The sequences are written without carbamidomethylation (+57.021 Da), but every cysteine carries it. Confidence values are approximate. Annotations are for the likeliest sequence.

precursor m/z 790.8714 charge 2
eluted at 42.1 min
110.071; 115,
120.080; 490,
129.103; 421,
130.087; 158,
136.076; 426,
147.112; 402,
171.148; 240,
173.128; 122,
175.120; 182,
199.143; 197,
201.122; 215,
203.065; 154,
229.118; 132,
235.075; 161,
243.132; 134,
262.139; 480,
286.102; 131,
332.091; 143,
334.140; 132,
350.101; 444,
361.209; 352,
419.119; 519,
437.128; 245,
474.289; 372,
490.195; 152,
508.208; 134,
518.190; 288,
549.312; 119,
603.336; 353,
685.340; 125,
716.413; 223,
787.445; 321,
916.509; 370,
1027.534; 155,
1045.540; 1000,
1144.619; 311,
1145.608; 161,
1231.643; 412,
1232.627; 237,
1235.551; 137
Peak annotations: 147.112 y1, 262.139 y2, 361.209 y3, 474.289 y4, 603.336 y5, 716.413 y6, 787.445 y7, 916.509 y8, 1045.540 y9, 1144.619 y10, 1231.643 y11, 203.065 b2, 350.101 b3, 437.128 b4, 129.103 y1-H2O, 130.087 y1-NH3, 1027.534 y9-H2O, 286.102 b3-CH4SO, 332.091 b3-H2O, 419.119 b4-H2O, 518.190 b5-H2O, 201.122 int(VE-CO), 229.118 int(VE), 235.075 int(M[Oxidation]S), 243.132 int(IE), 334.140 int(M[Oxidation]SV)
Rank 1: SDM[Oxidation]SVEEAIELVDK
Probability correct: 0.99
Mods: oxidation on M3
Formula: C65H109N15O28S
Calculated mass: 1579.7287 Da
Share of listed intensity explained: 74%

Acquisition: Organism of origin: Arabidopsis thaliana. Percoll-gradient nuclei isolation from seedlings; nuclear proteins stacked in SDS-PAGE gel, in-gel trypsin digestion; nanoAcquity nanoLC coupled to Q Exactive Plus, data-dependent acquisition, label-free XIC quantification (Proline). Experimental condition: strain: Col-0; material: seedling nuclei; time: 15-day-old seedlings; medium: MS medium with 1% sucrose; extract: nuclear protein extract. The enzyme used for digestion was trypsin. Spectra from Q Exactive Plus.